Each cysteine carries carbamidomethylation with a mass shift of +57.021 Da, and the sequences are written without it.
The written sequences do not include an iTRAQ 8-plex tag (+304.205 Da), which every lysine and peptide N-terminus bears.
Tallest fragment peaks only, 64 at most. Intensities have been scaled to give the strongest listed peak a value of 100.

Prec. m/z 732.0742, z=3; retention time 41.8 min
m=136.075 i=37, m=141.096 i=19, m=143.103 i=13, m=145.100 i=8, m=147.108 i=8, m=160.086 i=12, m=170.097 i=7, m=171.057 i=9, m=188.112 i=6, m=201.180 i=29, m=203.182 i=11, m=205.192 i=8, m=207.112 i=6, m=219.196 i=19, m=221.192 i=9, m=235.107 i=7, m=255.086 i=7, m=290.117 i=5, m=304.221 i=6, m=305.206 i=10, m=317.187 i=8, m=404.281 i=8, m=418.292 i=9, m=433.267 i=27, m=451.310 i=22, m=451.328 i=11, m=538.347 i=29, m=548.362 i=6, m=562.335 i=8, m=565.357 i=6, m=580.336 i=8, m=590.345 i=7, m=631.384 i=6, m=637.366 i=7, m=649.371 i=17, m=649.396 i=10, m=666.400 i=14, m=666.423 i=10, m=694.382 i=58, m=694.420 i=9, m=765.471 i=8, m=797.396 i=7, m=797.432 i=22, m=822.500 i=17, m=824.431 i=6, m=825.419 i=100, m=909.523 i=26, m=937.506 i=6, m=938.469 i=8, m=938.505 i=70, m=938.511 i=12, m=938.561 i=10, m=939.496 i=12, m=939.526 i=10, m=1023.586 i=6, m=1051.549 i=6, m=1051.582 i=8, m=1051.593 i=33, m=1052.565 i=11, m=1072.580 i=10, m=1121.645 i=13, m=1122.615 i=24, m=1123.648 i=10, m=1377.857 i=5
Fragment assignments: 451.310 -> y1 +K, 538.347 -> y2 +S, 666.400 -> y3 +Q, 765.471 -> y4 +V, 822.500 -> y5 +G, 909.523 -> y6 +S, 1072.580 -> y7 +Y, 433.267 -> b1 +Q, 580.336 -> b2 +F, 637.366 -> b3 +G, 694.382 -> b4 +G, 825.419 -> b5 +M, 938.505 -> b6 +L, 1051.593 -> b7 +L, 1122.615 -> b8 +A, 649.371 -> y3-NH3, 562.335 -> b2-H2O, 1023.586 -> a7, 207.112 -> AY-CO internal, 235.107 -> AY internal, 136.075 -> Imm-Y
Candidate: QFGGMLLAYSGVQSK - 99%
Modifications: only the fixed ones; Chemical formula: C85[13C]14H160N24[15N]2O27S; Monoisotopic mass: 2193.2077 Da; Error: -3.2 ppm; Cleavages seen: 14 of 14; Source protein: Calcium uptake protein 1, mitochondrial (Micu1, Q8VCX5); Taxon: Mus musculus

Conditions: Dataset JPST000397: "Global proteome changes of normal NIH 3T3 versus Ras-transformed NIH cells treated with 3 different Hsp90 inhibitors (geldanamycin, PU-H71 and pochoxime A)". The analysed material came from Mus musculus. Recorded for this sample: material: cultured fibroblast cells; time: 24 h treatment; medium: DMEM with 10% fetal bovine serum; mixed in run: normal NIH-3T3 and Ras-transformed NIH-3T3 cells treated with vehicle (DMSO), geldanamycin, PU-H71 or pochoxime A. Enzyme: trypsin. Instrument of acquisition: TripleTOF 5600.